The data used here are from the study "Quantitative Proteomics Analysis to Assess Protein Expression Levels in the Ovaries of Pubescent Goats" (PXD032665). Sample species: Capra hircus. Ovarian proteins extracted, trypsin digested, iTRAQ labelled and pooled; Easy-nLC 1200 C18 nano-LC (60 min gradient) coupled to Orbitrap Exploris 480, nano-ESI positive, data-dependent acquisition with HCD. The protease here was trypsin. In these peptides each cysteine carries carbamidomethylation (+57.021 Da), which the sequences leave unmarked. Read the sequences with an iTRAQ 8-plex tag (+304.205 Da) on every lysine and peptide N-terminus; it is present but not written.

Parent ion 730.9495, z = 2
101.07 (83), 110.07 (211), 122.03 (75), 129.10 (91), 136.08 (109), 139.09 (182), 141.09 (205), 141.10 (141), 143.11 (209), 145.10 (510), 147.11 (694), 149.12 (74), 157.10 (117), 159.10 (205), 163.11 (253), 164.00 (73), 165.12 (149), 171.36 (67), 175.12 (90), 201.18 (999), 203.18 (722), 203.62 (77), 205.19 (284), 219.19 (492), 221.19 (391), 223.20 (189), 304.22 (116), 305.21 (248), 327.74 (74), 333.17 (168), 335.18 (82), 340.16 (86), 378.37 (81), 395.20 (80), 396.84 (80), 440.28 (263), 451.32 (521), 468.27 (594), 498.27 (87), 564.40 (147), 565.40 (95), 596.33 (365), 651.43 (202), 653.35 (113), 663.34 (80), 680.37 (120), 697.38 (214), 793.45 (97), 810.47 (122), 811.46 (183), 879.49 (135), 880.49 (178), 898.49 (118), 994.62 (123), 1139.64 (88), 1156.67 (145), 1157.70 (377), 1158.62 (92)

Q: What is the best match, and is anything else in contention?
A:
1) YQTLSLK (prob. 98%)

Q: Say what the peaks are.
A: 451.32: y1, 564.40: y2, 651.43: y3, 468.27: b1, 596.33: b2, 697.38: b3, 810.47: b4, 793.45: b4-NH3, 879.49: b5-H2O, 440.28: a1, 101.07: imm(Q), 136.08: imm(Y), 305.21: tag ion

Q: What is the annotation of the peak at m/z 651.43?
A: The ion observed at m/z 651.43 is y3. It represents the last 3 residues (SLK), charge 1+.

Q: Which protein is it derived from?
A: Structural maintenance of chromosomes protein (SMC3, A0A452E836), residues 957 to 963; number of other genes with the same peptide: 4.

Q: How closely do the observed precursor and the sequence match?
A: The error is -1.1 ppm relative to the theoretical m/z of 730.9503.